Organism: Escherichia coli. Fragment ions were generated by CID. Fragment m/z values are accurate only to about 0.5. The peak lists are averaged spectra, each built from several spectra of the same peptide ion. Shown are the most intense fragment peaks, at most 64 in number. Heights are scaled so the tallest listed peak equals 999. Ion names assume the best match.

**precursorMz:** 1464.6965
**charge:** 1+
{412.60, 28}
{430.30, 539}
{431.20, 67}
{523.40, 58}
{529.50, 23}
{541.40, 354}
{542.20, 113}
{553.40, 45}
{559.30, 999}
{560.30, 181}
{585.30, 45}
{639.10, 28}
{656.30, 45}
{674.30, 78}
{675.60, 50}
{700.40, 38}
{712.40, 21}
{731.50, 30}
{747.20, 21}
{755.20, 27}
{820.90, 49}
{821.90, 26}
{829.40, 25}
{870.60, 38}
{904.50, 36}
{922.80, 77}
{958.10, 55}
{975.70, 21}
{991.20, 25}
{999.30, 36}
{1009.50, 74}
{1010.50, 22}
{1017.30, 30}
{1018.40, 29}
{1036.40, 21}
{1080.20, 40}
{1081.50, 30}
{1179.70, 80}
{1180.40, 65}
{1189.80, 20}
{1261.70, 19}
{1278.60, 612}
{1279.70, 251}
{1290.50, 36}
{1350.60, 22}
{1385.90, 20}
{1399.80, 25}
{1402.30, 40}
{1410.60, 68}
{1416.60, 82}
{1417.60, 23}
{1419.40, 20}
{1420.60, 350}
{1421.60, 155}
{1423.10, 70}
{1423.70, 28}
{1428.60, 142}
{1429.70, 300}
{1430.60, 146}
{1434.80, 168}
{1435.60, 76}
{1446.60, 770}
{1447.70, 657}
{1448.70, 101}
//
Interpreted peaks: y4 (430.30) | y4 isotope (431.20) | y5-H2O (541.40) | y5 (559.30) | y5 isotope (560.30) | y9 (1009.50) | y9 isotope (1010.50) | y12-NH3 (1261.70) | y12 (1278.60) | y12 isotope (1279.70) | p-H2O (1446.60)
ID: GEVVASTFDEPASR [99%]
Modified residues: none
Explained intensity: 50%
Source protein: Transcription termination factor Rho (rho, P0AG30)
Location: 225-238
Organism: Escherichia coli
Order not fixed by the main ion series: G1-E2, V3-A5, S6-D9, P11-R14